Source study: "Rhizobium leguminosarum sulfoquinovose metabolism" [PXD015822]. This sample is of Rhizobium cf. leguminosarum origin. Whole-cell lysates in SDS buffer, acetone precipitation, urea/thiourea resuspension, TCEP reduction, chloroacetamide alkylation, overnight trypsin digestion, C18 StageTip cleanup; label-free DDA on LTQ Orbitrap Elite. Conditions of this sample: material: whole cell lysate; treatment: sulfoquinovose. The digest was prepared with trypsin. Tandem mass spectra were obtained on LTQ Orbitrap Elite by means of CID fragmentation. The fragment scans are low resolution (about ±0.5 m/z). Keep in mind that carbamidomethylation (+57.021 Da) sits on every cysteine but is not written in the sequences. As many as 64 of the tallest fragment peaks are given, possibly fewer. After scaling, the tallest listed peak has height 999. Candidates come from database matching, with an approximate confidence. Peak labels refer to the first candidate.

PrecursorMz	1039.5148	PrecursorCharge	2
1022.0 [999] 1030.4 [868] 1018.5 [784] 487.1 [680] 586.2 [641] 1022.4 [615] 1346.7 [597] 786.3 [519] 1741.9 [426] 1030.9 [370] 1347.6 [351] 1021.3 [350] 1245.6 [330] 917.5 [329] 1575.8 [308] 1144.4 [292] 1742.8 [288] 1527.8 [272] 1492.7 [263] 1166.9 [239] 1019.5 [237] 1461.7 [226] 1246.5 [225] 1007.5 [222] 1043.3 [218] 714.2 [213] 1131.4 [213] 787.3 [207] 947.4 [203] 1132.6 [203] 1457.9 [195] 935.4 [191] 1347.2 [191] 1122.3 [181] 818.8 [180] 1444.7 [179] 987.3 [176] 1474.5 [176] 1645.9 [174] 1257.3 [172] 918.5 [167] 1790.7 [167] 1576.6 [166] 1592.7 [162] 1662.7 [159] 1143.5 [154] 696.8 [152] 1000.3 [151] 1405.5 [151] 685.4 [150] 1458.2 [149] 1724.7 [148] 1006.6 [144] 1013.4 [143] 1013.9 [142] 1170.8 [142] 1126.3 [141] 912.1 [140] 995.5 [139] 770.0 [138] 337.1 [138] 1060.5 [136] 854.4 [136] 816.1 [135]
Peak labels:
487.1	y(4)
586.2	y(5) +V
685.4	y(6) +V
786.3	y(7) +T
917.5	y(8) +M
1018.5	y(9) +T
1131.4	y(10) +L
1245.6	y(11) +N
1346.7	y(12) +T
1461.7	y(13) +D
1575.8	y(14) +N
947.4	b(8)
1060.5	b(9) +L
1492.7	b(13)
1662.7	b(15) +VA
1790.7	b(16) +Q
1444.7	y(13)-NH3
714.2	b(6)-H2O
816.1	b(7)-NH3
1043.3	b(9)-NH3
1143.5	b(10)-H2O
1144.4	b(10)-NH3
1474.5	b(13)-H2O
1030.4	prec-H2O²⁺
787.3	y(7)+i
918.5	y(8)+i
1019.5	y(9)+i
1246.5	y(11)+i
Suggested sequence: QCTLNDTNLTMTVVAQLR
ID confidence: very likely
Precursor error: -7.0 ppm | Matched intensity: 51% | Backbone bonds with an ion: 13 of 17 | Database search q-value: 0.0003 | Order taken from the database: Q1-L4, L17-R18